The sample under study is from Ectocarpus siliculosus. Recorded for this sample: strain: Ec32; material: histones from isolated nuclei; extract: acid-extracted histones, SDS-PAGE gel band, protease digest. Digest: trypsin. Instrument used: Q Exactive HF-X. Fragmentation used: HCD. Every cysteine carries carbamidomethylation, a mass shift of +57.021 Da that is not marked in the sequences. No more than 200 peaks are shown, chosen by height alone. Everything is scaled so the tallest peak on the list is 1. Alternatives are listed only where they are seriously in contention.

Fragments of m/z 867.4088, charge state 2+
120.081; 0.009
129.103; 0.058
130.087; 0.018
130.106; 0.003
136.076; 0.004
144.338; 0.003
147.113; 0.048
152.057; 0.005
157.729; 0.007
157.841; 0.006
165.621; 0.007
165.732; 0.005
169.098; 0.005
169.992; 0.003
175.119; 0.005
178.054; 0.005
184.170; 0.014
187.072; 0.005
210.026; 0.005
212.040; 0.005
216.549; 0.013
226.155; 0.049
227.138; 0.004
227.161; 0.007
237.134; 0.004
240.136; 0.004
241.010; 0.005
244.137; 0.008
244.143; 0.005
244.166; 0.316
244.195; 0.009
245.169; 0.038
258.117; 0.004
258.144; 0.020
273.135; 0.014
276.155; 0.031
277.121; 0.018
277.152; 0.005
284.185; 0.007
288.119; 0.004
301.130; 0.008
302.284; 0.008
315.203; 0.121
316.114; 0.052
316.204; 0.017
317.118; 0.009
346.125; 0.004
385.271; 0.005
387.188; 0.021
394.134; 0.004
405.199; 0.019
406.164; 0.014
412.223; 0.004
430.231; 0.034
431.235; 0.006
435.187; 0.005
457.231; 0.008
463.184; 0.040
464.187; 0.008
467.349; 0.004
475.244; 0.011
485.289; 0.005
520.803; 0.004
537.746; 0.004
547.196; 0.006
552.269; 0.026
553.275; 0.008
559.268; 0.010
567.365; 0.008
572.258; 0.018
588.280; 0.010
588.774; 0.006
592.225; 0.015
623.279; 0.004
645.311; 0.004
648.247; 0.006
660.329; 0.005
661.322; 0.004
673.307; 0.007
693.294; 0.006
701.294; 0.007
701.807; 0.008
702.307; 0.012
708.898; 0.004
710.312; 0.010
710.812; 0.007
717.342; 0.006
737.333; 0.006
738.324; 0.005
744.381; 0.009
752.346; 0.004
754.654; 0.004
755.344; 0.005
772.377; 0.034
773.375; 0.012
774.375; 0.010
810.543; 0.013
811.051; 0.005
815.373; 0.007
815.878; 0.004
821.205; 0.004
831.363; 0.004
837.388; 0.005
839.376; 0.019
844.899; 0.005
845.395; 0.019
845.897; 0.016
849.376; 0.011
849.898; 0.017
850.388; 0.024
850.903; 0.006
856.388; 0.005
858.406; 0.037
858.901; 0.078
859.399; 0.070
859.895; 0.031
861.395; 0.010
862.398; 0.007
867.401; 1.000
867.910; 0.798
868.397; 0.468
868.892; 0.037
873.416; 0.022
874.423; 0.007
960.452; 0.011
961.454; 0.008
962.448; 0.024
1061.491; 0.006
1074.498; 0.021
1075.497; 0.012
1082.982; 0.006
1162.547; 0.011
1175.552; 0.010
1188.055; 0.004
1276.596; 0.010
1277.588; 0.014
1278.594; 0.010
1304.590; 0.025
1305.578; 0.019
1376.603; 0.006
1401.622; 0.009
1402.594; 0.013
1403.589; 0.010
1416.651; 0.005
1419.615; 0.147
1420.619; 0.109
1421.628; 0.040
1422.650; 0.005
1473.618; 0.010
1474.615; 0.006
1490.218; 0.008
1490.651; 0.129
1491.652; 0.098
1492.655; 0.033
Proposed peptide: NWRDTVTSNTEDAPK, high, 99%
Theoretical neutral mass: 1732.8016 Da
Matched intensity: 39%
Bond coverage: 13 of 14
Protein match: Imm downregulated 3 (Esi_0015_0185, D8LFN8)
Location: 89-103
Residues the ladder does not order: N1-W2
Peaks accounted for: 129.103 = y1-H2O, 130.087 = y1-NH3, 130.106 = y1-H2O isotope, 147.113 = y1, 169.098 = internal-AP, 187.072 = internal-DA, 226.155 = y2-H2O, 227.138 = y2-NH3, 227.161 = y2-H2O isotope, 244.166 = y2, 245.169 = y2 isotope, 273.135 = a2, 301.130 = b2, 315.203 = y3, 316.114 = internal-EDA, 316.204 = y3 isotope, 317.118 = internal-EDA isotope, 346.125 = internal-TED, 412.223 = y4-H2O, 430.231 = y4, 431.235 = y4 isotope, 457.231 = b3, 559.268 = y5, 572.258 = b4, 588.280 = b10++, 645.311 = a5, 673.307 = b5, 710.312 = b12++, 710.812 = b12++ isotope, 717.342 = y13++, 744.381 = a6, 755.344 = b6-NH3, 772.377 = b6, 773.375 = b6 isotope, 774.375 = b6 2nd isotope, 856.388 = b7-NH3, 858.406 = precursor-H2O++, 858.901 = precursor-NH3++, 859.399 = precursor-NH3++ isotope, 859.895 = precursor-NH3++ 2nd isotope, 861.395 = y8, 862.398 = y8 isotope, 873.416 = b7, 874.423 = b7 isotope, 960.452 = b8, 961.454 = b8 isotope, 962.448 = y9, 1074.498 = b9, 1075.497 = b9 isotope, 1175.552 = b10, 1276.596 = a11, 1277.588 = y12, 1278.594 = y12 isotope, 1304.590 = b11, 1402.594 = b12-NH3, 1403.589 = b12-NH3 isotope, 1416.651 = y13-NH3, 1419.615 = b12, 1420.619 = b12 isotope, 1421.628 = b12 2nd isotope, 1473.618 = b13-NH3, 1474.615 = b13-NH3 isotope, 1490.651 = b13, 1491.652 = b13 isotope, 1492.655 = b13 2nd isotope